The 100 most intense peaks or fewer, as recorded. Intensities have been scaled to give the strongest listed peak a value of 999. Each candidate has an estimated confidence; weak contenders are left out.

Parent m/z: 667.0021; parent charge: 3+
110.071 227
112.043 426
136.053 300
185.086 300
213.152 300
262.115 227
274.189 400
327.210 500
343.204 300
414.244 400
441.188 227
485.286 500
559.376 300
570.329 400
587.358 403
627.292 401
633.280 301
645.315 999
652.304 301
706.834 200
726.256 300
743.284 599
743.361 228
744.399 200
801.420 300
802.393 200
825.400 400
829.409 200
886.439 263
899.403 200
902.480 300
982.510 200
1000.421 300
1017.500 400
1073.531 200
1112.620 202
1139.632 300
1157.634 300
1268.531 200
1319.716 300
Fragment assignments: 274.189 y(2); 327.210 b(3); 343.204 y(3)-H3PO4; 414.244 y(4)-H3PO4; 441.188 y(3); 485.286 y(5)-H3PO4; 570.329 b(5)-NH3; 587.358 b(5); 645.315 y(6)-H3PO4; 726.256 y(6)-NH3; 743.284 y(6); 744.399 y(7)-H3PO4; 801.420 y(8)-H3PO4; 899.403 y(8); 982.510 b(9)-NH3; 1000.421 y(9); 1017.500 y(10)-H3PO4; 1139.632 b(11)-H2O; 1157.634 b(11)
Likeliest peptide: VLNIFPSIDTGVC(cam)AAS(ph)VR [0.90]
PTMs: carbamidomethylation on C13 and phosphorylation on S16 | Precursor mass error: +9.9 ppm | Share of listed intensity explained: 56% | Species: Escherichia coli | Order taken from the database: V1-N3, I4-F5, P6-D9, C13-A15, V17-R18

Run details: The sample analysed here came from Escherichia coli. Conditions of this sample: extract: phosphopeptide enrichment. Protease: trypsin. The instrument used was TripleTOF 5600.